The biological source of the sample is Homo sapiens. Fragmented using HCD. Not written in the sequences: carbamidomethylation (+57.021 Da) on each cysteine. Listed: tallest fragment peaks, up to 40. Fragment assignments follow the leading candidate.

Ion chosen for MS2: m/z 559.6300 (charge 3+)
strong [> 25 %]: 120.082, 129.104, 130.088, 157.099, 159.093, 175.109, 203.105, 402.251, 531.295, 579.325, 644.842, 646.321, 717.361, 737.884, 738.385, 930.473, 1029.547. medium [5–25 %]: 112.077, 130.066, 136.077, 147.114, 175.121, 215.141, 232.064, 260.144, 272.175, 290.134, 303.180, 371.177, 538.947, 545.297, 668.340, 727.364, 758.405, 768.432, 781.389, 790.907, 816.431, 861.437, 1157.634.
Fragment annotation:
175.12: y(1)
303.18: y(2)
402.25: y(3)
531.30: y(4)
646.32: y(5)
717.36: y(6)
816.43: y(7)
930.47: y(8)
1029.55: y(9)
136.08: imm(Y)
Interpretation: NTYLRVNVADEVQR
Match confidence: 99%
Other contenders: none
Formula: C71H117N23O24
Monoisotopic mass: 1675.8642 Da
Error: +2.4 ppm
Intensity explained: 32%
Protein match: Beta-adducin (ADD2, P35612)
Neutral mass: 1675.868 Da